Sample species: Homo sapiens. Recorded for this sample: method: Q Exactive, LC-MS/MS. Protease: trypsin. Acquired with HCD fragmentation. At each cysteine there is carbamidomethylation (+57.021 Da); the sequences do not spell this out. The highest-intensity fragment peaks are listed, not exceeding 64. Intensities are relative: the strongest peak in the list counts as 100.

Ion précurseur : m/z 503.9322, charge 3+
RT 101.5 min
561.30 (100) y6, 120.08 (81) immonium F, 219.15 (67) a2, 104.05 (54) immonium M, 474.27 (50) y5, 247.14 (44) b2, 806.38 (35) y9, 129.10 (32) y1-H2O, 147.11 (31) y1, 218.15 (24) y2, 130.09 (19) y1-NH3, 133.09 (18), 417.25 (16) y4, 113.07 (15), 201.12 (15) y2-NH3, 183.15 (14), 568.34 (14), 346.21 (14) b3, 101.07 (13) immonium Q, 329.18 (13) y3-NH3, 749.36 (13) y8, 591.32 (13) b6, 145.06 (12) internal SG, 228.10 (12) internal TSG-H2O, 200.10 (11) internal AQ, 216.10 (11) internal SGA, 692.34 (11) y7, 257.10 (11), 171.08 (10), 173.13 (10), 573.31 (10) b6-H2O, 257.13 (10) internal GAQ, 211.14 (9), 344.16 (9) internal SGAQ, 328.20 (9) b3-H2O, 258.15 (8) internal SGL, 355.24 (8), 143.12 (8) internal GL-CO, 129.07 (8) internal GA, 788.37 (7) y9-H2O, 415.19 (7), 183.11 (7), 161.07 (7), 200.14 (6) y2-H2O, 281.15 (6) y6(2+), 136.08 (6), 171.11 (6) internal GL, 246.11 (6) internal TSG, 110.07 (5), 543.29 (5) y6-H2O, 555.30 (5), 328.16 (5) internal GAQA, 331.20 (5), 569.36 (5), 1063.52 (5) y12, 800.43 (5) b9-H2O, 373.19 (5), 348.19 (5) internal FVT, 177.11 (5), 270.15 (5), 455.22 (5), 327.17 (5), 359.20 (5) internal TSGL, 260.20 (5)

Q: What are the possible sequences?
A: VFVTSGLGGMSGAQAK 0.99

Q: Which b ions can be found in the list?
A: b2, b3 and b6.

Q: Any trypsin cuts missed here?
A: Zero missed sites.